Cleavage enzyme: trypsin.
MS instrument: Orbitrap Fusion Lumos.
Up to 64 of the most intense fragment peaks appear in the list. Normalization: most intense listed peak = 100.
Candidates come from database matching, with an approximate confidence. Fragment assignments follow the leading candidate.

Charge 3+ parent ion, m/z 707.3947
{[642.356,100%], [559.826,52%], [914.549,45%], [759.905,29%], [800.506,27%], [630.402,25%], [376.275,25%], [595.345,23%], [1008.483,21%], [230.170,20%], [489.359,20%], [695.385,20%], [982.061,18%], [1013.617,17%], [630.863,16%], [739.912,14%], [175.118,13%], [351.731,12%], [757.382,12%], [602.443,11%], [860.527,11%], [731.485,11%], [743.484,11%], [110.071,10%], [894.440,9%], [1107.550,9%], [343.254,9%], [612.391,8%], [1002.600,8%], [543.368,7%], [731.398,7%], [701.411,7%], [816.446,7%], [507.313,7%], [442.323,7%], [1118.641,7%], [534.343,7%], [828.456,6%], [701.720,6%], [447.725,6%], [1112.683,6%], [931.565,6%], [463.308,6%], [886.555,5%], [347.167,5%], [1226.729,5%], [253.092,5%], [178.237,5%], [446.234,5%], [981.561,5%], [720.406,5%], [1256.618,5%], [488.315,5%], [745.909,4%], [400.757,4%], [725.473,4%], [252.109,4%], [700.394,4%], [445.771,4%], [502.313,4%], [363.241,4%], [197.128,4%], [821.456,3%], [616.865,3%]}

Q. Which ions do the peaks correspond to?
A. 175.118 is y1; 347.167 is y3; 446.234 is y4; 642.356 is y6; 757.382 is y7; 894.440 is y8; 447.725 is y8^2; 1008.483 is y9; 1107.550 is y10; 343.254 is b1; 442.323 is b2; 543.368 is b3; 630.402 is b4; 743.484 is b5; 800.506 is b6; 914.549 is b7; 1013.617 is b8; 1112.683 is b9; 1226.729 is b10; 739.912 is b12^2; 612.391 is b4-H2O; 725.473 is b5-H2O; 731.398 is b12-NH3^2; 886.555 is a7; 701.720 is prec-NH3^3; 197.128 is int PV; 252.109 is int NH; 253.092 is int HD; 110.071 is imm(H); 230.170 is tag ion

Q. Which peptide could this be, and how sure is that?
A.
* [+229.1629]-LVTSIGNVVNHDPVVGDR, 0.99

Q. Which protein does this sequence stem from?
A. Alpha-1,4 glucan phosphorylase (PYGL, A0ABI7VWS2), residues 653 to 670.